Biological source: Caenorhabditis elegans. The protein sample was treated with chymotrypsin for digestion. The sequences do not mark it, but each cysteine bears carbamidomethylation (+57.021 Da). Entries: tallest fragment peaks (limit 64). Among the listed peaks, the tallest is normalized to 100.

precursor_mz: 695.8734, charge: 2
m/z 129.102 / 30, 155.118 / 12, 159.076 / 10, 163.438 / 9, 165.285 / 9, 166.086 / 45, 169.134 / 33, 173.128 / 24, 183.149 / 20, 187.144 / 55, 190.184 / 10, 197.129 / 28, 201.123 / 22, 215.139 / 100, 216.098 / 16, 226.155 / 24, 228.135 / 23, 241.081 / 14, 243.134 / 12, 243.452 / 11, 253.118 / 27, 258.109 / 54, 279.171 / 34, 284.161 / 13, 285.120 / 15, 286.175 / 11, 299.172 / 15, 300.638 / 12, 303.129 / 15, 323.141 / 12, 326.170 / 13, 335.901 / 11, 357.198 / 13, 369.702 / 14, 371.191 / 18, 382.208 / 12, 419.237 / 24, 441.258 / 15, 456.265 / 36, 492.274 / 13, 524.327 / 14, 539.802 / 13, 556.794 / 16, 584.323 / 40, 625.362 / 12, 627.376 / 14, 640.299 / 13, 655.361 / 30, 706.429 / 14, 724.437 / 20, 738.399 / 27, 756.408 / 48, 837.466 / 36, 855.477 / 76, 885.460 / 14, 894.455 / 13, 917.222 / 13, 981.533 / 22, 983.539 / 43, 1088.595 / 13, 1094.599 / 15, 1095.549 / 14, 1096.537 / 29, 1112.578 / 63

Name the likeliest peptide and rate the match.
1. MPKVQATVQEIF (prob. 99%)

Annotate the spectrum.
{"166.086": "y1+", "279.171": "y2+", "299.172": "int. VQA", "357.198": "b3+", "369.702": "b7-H2O++", "371.191": "int. QEI", "419.237": "b8-H2O++", "456.265": "b4+", "492.274": "b9++", "556.794": "b10++", "584.323": "b5+", "655.361": "b6+", "738.399": "b7-H2O+", "756.408": "b7+", "837.466": "b8-H2O+", "855.477": "b8+", "983.539": "b9+", "1095.549": "b10-NH3+", "1112.578": "b10+"}

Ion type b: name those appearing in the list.
b3, b4, b5, b6, b7, b8, b9 and b10.